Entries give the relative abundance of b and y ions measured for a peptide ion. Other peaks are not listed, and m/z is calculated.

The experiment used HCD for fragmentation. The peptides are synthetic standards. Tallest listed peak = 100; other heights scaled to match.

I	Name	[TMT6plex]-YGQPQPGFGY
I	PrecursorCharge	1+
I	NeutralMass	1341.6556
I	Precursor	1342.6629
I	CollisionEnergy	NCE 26
393.234,5 (b(1)+);
450.255,4 (b(2)+);
540.245,37 (y(5)+);
578.314,56 (b(3)+);
675.366,4 (b(4)+);
765.357,32 (y(7)+);
803.425,100 (b(5)+);
893.415,2 (y(8)+);
900.478,2 (b(6)+);
950.437,3 (y(9)+);
957.499,8 (b(7)+);
1104.568,25 (b(8)+);
1161.589,11 (b(9)+)
END

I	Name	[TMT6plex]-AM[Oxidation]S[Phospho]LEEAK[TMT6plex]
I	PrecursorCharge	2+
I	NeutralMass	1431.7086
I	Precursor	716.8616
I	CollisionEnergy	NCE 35
301.207,93 (b(1)+);
376.276,87 (y(1)+);
447.313,100 (y(2)+);
448.243,29 (b(2)+);
576.355,67 (y(3)+);
705.398,55 (y(4)+);
818.482,71 (y(5)+);
985.480,7 (y(6)+)
END

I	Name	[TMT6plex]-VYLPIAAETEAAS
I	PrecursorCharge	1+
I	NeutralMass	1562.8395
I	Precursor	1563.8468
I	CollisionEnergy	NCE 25
329.239,13 (b(1)+);
492.302,29 (b(2)+);
605.386,100 (b(3)+);
702.439,5 (b(4)+);
815.523,43 (b(5)+);
886.560,44 (b(6)+);
957.597,31 (b(7)+);
959.468,24 (y(10)+);
1072.552,6 (y(11)+);
1086.640,39 (b(8)+);
1187.687,22 (b(9)+);
1235.615,2 (y(12)+);
1316.730,36 (b(10)+);
1387.767,39 (b(11)+);
1458.804,46 (b(12)+)
END

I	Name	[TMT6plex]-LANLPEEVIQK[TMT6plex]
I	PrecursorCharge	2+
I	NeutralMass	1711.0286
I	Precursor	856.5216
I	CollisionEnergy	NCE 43
343.254,61 (b(1)+);
376.276,34 (y(1)+);
414.291,47 (b(2)+);
504.334,30 (y(2)+);
528.334,100 (b(3)+);
617.418,21 (y(3)+);
641.418,33 (b(4)+);
716.487,9 (y(4)+);
845.529,6 (y(5)+);
867.514,6 (b(6)+);
974.572,1 (y(6)+);
996.556,14 (b(7)+);
1071.625,20 (y(7)+);
1095.625,6 (b(8)+);
1184.709,2 (y(8)+);
1208.709,2 (b(9)+);
1369.789,1 (y(10)+)
END

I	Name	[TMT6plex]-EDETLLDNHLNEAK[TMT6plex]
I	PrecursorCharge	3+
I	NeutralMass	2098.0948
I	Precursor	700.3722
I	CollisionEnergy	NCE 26
359.213,4 (b(1)+);
376.276,21 (y(1)+);
447.313,36 (y(2)+);
470.774,20 (y(6)++);
474.240,11 (b(2)+);
527.796,19 (y(7)++);
576.355,25 (y(3)+);
585.309,4 (y(8)++);
603.282,7 (b(3)+);
641.851,3 (y(9)++);
648.817,59 (b(9)++);
690.398,100 (y(4)+);
698.393,1 (y(10)++);
704.330,16 (b(4)+);
705.359,20 (b(10)++)
END

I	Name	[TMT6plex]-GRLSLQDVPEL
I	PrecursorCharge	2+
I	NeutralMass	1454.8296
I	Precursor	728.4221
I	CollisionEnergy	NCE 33
261.145,2 (y(2)+);
358.197,34 (y(3)+);
442.779,3 (b(6)++);
443.293,1 (b(2)+);
457.266,2 (y(4)+);
500.293,100 (b(7)++);
549.827,26 (b(8)++);
598.353,6 (b(9)++);
662.875,14 (b(10)++);
999.578,19 (b(7)+);
1098.647,10 (b(8)+)
END